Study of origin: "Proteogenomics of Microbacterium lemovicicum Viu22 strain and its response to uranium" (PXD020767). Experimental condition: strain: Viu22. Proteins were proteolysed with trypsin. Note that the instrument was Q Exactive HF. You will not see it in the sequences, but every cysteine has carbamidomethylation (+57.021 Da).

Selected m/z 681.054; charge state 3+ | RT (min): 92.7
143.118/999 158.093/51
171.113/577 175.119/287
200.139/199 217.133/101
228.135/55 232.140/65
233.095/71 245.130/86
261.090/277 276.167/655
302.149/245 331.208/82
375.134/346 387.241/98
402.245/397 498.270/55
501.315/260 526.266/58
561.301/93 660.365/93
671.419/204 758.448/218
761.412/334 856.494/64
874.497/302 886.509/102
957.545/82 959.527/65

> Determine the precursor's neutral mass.
2040.140 Da, i.e. (m/z − 1.00728) × 3.

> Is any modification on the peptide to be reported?
None to report.

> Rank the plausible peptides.
AVEPFGIKELAQSGLVAVGR (99%)

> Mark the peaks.
- 175.119: y(1)
- 232.140: y(2)
- 331.208: y(3)
- 402.245: y(4)
- 501.315: y(5)
- 671.419: y(7)
- 758.448: y(8)
- 886.509: y(9)
- 957.545: y(10)
- 171.113: b(2)
- 158.093: y(1)-17
- 526.266: b(5)-18
- 143.118: a(2)
- 217.133: PF-28 internal
- 228.135: AVG internal
- 245.130: PF internal
- 302.149: PFG internal
Likely interfering peptide: MENILTVIGDTR [z=2] - b(2) 261.090, y(2) 276.167, b(3) 375.134, y(5) 561.301, y(6) 660.365, y(7) 761.412, y(8) 874.497